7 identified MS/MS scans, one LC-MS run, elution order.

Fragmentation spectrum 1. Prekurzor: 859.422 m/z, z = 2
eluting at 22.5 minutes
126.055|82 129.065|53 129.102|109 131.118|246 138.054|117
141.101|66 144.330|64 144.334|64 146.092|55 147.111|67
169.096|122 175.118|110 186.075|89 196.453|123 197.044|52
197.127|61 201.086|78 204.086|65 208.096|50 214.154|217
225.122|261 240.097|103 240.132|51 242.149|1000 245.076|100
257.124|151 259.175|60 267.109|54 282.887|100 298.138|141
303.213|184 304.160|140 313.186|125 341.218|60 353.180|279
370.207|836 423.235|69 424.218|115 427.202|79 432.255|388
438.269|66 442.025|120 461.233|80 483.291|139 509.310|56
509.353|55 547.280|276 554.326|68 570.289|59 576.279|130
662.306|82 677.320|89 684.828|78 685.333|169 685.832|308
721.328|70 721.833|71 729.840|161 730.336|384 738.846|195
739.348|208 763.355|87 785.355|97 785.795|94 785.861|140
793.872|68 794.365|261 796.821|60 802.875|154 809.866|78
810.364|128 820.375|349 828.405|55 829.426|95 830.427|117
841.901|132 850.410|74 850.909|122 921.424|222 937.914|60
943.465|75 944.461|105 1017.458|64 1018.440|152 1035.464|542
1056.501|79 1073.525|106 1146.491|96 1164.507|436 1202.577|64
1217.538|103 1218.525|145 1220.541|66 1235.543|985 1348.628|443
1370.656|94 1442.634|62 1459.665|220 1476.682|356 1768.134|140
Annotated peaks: 147.11 y1 +K | 303.21 y2 +R | 432.26 y3 +E | 547.28 y4 +D | 662.31 y5 +D | 763.36 y6 +T | 820.38 y7 +G | 921.42 y8 +T | 1035.46 y9 +N | 1164.51 y10 +E | 1235.54 y11 +A | 1348.63 y12 +L | 1476.68 y13 +Q | 738.85 y13^2+ | 802.88 y14^2+ +Q | 242.15 b2 +IQ | 370.21 b3 +Q | 483.29 b4 +L | 554.33 b5 +A | 129.10 y1-H2O | 1017.46 y9-H2O | 1018.44 y9-NH3 | 1146.49 y10-H2O | 1217.54 y11-H2O | 1218.53 y11-NH3 | 1459.67 y13-NH3 | 729.84 y13-H2O^2+ | 730.34 y13-NH3^2+ | 793.87 y14-H2O^2+ | 794.37 y14-NH3^2+ | 225.12 b2-NH3 | 353.18 b3-NH3 | 214.15 a2 | 850.41 p-H2O^2+ | 850.91 p-NH3^2+ | 201.09 internal-AE | 245.08 internal-DE | 257.12 internal-QQ | 313.19 internal-QLA | 739.35 y13^2+ M+1
Ranked matches: {"IQQLAENTGTDDERK": 0.99}

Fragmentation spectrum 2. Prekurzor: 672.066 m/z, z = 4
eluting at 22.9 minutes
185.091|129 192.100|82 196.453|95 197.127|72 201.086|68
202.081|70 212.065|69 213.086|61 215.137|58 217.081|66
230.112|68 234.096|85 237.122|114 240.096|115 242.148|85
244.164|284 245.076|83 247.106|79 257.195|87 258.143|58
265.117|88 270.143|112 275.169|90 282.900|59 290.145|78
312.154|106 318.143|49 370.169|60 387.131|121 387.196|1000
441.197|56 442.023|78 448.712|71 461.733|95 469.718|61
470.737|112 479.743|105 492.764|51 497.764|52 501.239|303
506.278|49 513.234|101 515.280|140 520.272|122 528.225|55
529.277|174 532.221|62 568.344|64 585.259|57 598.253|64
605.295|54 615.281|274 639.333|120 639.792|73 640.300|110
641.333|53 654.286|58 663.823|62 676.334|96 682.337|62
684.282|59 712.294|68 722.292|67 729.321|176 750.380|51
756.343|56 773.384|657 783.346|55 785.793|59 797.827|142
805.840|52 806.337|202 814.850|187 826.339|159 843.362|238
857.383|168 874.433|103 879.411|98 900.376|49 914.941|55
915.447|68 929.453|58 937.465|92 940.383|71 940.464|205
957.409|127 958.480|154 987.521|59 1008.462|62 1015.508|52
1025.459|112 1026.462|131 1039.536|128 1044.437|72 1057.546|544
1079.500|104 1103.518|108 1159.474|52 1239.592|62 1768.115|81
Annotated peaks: 290.15 y2 +DR | 387.20 y3 +P | 501.24 y4 +N | 615.28 y5 +N | 729.32 y6 +N | 843.36 y7 +N | 957.41 y8 +N | 1044.44 y9 +S | 814.85 y16^2+ | 257.20 b2 +KK | 568.34 b5 +PVD | 958.48 b9 | 479.74 b9^2+ | 1057.55 b10 +V | 529.28 b10^2+ | 370.17 y3-NH3 | 598.25 y5-NH3 | 712.29 y6-NH3 | 826.34 y7-NH3 | 940.38 y8-NH3 | 722.29 y14-NH3^2+ | 805.84 y16-H2O^2+ | 806.34 y16-NH3^2+ | 940.46 b9-H2O | 470.74 b9-H2O^2+ | 1039.54 b10-H2O | 520.27 b10-H2O^2+ | 185.09 internal-PD-CO | 197.13 internal-PV | 202.08 internal-SN | 213.09 internal-PD | 217.08 internal-ES | 230.11 internal-ATG | 245.08 internal-DE | 270.14 internal-PAT | 312.15 internal-PVD | 441.20 internal-PVDE | 528.23 internal-PVDES
Ranked matches: {"KKPVDESSSVPATGGSNSNNNNNPDR": 0.90}

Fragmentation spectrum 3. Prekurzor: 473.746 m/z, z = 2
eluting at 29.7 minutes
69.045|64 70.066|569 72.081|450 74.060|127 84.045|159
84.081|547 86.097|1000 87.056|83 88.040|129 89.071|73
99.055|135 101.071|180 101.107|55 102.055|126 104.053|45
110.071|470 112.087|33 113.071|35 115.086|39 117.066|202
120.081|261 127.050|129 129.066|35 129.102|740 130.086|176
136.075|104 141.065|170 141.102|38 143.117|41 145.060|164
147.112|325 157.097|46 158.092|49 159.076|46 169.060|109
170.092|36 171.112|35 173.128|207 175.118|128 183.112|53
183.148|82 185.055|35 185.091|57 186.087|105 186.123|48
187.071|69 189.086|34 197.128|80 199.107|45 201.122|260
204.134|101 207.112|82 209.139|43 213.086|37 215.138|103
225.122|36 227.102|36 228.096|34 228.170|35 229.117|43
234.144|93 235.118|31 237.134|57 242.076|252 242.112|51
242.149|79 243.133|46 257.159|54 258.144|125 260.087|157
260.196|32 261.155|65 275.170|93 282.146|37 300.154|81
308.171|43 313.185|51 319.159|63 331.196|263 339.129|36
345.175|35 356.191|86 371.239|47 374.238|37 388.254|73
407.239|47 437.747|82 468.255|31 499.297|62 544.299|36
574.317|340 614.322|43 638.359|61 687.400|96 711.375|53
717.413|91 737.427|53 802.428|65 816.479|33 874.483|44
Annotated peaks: 147.11 y1 +K | 275.17 y2 +Q | 388.25 y3 +L | 574.32 y5 +GE | 687.40 y6 +L | 802.43 y7 +D | 145.06 b2 +GS | 260.09 b3 +D | 129.10 y1-H2O | 130.09 y1-NH3 | 257.16 y2-H2O | 258.14 y2-NH3 | 127.05 b2-H2O | 242.08 b3-H2O | 117.07 a2 | 282.15 internal-LGE-H2O | 300.15 internal-LGE | 84.05 imm(E-H2O) | 84.08 imm(K-NH3) | 86.10 imm(L/I) | 88.04 imm(D) | 101.07 imm(Q) | 101.11 imm(K) | 102.06 imm(E)
Ranked matches: {"GSDLGELQK": 0.99}

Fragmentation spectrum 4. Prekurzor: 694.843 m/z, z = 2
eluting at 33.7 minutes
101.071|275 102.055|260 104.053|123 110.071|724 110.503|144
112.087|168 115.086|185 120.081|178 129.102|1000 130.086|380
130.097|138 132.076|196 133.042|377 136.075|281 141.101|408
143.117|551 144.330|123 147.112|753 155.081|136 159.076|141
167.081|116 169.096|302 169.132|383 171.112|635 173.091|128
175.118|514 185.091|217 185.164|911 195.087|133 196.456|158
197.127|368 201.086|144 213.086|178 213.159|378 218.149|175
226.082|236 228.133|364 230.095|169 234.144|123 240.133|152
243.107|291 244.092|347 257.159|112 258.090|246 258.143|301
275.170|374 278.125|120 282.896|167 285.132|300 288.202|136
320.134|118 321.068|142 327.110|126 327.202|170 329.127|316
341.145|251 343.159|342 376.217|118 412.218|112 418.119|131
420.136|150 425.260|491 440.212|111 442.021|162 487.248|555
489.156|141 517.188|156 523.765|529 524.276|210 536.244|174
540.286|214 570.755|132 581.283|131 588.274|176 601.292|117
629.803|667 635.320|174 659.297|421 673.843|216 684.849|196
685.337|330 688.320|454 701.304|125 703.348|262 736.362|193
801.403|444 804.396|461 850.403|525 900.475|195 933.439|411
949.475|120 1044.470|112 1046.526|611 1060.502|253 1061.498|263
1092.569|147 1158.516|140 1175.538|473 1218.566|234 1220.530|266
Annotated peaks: 147.11 y1 +K | 218.15 y2 +A | 376.22 y4 +SA | 635.32 y6 +C[Carbamidomethyl]V | 736.36 y7 +T | 850.40 y8 +N | 949.48 y9 +V | 1046.53 y10 +P | 523.77 y10^2+ | 581.28 y11^2+ +D | 1218.57 y12 +G | 171.11 b2 +VA | 228.13 b3 +G | 343.16 b4 +D | 440.21 b5 +P | 129.10 y1-H2O | 130.09 y1-NH3 | 143.12 a2 | 412.22 a5 | 240.13 internal-VSA-H2O | 244.09 internal-AGD | 258.14 internal-VSA | 341.15 internal-AGDP | 133.04 imm(C(cam))
Ranked matches: {"VAGDPVNTC[Carbamidomethyl]VSAAK": 0.99}
Probably co-isolated: APC[Carbamidomethyl]C[Carbamidomethyl]VLSNPDQK, charge 2, m/z 694.82; its peaks: 169.10 b2 | 275.17 y2 | 329.13 b3 | 487.25 y4 | 489.16 b4 | 601.29 y5 | 688.32 y6 | 701.30 b6 | 801.40 y7 | 900.48 y8 | 1060.50 y9 | 1220.53 y10

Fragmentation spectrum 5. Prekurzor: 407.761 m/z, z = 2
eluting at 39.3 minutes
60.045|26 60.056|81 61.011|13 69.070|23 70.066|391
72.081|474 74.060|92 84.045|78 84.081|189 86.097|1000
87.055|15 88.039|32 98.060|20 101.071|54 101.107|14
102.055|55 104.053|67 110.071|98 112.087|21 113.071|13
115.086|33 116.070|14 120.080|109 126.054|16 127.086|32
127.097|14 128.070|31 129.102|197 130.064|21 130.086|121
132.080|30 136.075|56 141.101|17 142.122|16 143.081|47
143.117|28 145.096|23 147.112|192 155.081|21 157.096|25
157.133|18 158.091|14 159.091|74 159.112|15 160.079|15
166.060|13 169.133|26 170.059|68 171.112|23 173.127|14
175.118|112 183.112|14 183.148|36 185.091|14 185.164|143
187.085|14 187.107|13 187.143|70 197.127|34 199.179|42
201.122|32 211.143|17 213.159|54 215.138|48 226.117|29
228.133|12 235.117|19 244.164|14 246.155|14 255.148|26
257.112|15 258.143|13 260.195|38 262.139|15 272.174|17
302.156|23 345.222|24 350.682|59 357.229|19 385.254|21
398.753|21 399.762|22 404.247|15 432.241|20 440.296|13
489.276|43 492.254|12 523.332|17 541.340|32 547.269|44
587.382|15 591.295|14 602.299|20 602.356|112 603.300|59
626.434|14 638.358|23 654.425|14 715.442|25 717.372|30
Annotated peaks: 175.12 y1 +R | 489.28 y4 +TNV | 602.36 y5 +L | 715.44 y6 +L | 213.16 b2 +VL | 158.09 y1-NH3 | 185.16 a2 | 398.75 p-H2O^2+ | 72.08 imm(V) | 74.06 imm(T) | 86.10 imm(L/I) | 87.06 imm(N) | 112.09 imm(R-NH3)
Ranked matches: {"VLLTNVR": 0.95}

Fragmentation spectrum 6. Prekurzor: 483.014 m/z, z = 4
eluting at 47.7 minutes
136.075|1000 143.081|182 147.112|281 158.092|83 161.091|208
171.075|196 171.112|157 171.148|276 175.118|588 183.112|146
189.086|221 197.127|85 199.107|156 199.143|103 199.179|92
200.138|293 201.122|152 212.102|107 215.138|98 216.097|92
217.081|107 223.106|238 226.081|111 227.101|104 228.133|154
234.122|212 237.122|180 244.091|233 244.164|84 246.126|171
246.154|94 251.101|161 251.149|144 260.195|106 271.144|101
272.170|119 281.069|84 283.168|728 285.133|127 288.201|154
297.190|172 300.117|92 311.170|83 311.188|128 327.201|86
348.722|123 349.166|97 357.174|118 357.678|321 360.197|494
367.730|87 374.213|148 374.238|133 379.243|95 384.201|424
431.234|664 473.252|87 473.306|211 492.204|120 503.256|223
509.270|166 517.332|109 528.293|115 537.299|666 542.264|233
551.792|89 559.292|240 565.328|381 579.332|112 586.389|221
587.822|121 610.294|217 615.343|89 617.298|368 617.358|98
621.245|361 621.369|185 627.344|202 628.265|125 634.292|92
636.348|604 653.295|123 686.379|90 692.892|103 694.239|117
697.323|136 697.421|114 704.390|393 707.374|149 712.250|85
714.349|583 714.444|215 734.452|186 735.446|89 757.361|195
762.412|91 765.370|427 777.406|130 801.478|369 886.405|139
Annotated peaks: 175.12 y1 +R | 272.17 y2 +P | 565.33 y4 +HR | 283.17 y4^2+ | 777.41 y6 +PD | 537.30 y9^2+ +PAK | 587.82 y10^2+ +T | 636.35 y11^2+ +P | 692.89 y12^2+ +L | 189.09 b2 +ST | 158.09 y1-NH3 | 528.29 y9-H2O^2+ | 627.34 y11-H2O^2+ | 171.08 b2-H2O | 300.12 b3-H2O | 161.09 a2 | 297.19 internal-PAK | 357.17 internal-ENL | 509.27 internal-PAKPD
Ranked matches: {"STENLLPTPAKPDHRPR": 0.99}
Probably co-isolated: VFHPEFEQAGQR, charge 3, m/z 482.24; its peaks: 360.20 y3 | 384.20 b3 | 431.23 y4 | 559.29 y5 | 610.29 b5 | 757.36 b6 | 886.41 b7

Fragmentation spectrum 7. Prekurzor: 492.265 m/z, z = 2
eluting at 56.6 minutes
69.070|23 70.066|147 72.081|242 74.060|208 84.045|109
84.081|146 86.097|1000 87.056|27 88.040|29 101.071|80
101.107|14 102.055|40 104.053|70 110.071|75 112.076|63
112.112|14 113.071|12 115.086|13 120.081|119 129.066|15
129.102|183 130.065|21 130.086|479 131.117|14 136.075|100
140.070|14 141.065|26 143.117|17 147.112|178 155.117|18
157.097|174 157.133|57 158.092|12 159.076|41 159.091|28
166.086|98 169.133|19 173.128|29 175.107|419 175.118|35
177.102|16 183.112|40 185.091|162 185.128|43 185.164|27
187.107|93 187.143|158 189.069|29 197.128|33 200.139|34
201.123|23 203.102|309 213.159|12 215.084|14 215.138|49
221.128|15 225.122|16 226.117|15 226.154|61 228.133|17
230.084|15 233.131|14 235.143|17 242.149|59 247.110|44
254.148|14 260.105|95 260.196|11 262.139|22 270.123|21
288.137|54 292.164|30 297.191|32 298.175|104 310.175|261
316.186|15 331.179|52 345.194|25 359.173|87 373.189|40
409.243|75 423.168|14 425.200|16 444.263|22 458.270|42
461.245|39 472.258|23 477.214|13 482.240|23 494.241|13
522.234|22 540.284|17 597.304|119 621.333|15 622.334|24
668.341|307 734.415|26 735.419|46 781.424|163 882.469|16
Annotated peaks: 147.11 y1 +K | 310.18 y2 +Y | 409.24 y3 +V | 882.47 y8 | 129.10 y1-H2O | 130.09 y1-NH3 | 292.16 y2-H2O | 74.06 a1 | 242.15 internal-AAV | 72.08 imm(V) | 84.08 imm(K-NH3) | 86.10 imm(L/I) | 101.11 imm(K) | 104.05 imm(M) | 136.08 imm(Y)
Ranked matches: {"TALM[Oxidation]AAVYK": 0.95}

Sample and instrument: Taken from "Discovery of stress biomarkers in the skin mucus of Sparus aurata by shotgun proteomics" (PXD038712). Organism(s): Sparus aurata. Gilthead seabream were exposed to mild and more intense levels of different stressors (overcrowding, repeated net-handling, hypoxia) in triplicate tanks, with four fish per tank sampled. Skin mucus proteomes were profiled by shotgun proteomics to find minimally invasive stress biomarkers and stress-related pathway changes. The digest was prepared with trypsin. Spectra were acquired on Q Exactive.